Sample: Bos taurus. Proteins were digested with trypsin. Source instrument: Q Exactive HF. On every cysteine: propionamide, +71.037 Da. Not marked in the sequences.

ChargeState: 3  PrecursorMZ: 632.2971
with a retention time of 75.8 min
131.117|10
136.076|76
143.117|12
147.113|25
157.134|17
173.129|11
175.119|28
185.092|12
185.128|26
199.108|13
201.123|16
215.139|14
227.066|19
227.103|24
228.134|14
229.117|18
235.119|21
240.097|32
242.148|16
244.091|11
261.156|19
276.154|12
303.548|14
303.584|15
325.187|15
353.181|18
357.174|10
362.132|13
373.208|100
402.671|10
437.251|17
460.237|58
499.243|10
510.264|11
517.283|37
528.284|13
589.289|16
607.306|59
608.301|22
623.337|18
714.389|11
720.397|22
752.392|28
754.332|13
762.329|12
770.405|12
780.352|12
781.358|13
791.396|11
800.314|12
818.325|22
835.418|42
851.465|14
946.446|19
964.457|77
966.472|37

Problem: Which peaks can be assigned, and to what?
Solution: 147.113: y1 | 276.154: y2 | 373.208: y3 | 460.237: y4 | 607.306: y5 | 720.397: y6 | 835.418: y7 | 964.457: y8 | 499.243: b4 | 818.325: b7 | 589.289: y5-H2O | 946.446: y8-H2O | 754.332: y13-NH3²⁺ | 240.097: b2-H2O | 353.181: b3-H2O | 800.314: b7-H2O | 185.092: SP internal | 199.108: PE-CO internal | 201.123: DL-CO internal | 227.103: PE internal | 229.117: DL internal | 242.148: QL internal | 244.091: QD internal | 261.156: LF internal | 357.174: LQD internal

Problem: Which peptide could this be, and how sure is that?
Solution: EQLQDM(+15.99)GLEDLFSPEK [confident]

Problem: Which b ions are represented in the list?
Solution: b4 and b7.

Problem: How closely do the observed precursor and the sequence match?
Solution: The error is +1.5 ppm relative to the theoretical m/z of 632.2961.

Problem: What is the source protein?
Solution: Antithrombin-III (SERPINC1, P41361), residues 366 to 381.